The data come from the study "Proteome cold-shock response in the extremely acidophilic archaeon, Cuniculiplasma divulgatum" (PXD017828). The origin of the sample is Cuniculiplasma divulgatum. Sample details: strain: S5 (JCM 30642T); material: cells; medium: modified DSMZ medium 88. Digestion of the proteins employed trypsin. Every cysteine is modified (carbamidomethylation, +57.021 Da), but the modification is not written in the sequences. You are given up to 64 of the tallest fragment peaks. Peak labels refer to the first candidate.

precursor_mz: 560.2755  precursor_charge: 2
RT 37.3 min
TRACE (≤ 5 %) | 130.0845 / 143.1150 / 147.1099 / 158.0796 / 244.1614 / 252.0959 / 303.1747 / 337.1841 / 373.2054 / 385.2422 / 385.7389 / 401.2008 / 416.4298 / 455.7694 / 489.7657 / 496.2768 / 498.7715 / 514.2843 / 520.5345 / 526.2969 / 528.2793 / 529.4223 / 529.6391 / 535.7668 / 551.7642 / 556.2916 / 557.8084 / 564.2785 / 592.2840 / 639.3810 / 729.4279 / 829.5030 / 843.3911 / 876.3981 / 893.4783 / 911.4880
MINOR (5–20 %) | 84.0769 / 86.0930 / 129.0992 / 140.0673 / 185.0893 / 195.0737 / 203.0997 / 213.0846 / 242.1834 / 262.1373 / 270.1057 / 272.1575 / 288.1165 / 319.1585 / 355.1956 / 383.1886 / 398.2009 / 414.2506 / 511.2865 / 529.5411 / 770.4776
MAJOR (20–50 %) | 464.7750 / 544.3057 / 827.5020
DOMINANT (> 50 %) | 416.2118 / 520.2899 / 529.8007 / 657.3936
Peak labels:
p-CH4SO 2+ 528.2793
p-NH3 2+ 551.7642
y6 729.4279
Peptide: M(ox)DQNEVIVR
How sure: 60%